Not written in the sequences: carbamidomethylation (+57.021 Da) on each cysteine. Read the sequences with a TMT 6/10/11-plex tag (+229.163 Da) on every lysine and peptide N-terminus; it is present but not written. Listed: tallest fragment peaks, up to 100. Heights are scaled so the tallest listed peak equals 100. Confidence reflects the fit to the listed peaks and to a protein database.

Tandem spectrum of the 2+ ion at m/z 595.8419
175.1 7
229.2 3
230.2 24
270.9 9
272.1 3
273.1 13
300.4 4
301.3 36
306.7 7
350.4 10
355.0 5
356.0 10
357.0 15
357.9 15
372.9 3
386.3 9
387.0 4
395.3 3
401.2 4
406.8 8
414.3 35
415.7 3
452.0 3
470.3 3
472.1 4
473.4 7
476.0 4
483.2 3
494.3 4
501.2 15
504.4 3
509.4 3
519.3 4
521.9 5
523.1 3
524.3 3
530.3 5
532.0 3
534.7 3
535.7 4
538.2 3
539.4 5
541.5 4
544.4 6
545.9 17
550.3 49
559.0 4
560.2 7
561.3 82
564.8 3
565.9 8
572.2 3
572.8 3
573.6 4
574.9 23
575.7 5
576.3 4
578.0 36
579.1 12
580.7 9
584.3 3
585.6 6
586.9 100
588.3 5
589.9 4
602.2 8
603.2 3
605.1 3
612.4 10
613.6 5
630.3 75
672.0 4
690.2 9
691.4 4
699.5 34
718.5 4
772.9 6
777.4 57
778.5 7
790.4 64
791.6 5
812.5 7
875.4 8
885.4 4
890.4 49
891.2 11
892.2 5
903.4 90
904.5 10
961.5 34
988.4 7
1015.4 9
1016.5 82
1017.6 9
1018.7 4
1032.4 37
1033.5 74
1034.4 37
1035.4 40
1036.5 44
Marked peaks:
175.1: y1
273.1: a1
386.3: a2
401.2: y3
414.3: b2
473.4: a3
483.2: b3-H2O
501.2: b3
561.3: y4
586.9: precursor-H2O^2
612.4: b4-H2O
613.6: b4-H2O isotope
630.3: b4
690.2: y5
691.4: y5 isotope
777.4: y6
778.5: y6 isotope
790.4: b5
791.6: b5 isotope
885.4: b6-H2O
890.4: y7
891.2: y7 isotope
903.4: b6
904.5: b6 isotope
1016.5: b7
1017.6: b7 isotope
Match: AISECLLR (confidence 0.99)
PTMs: only the fixed ones
Chemical formula: C48[13C]4H92N13[15N]O15S
Backbone bonds with an ion: 7 of 7
From protein: UBX domain-containing protein 4 (UBX4, P54730)
Position in protein: 274-281
Neutral mass: 1189.669 Da
Residues the ladder does not order: none

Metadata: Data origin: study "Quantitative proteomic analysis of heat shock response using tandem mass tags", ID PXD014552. Sample from Saccharomyces cerevisiae. The sample: run type: fraction series; method: TMT 2-plex, multinotch SPS-MS3, Orbitrap Fusion; fraction: fraction 19. Expect fragment mass errors of up to 0.5 m/z.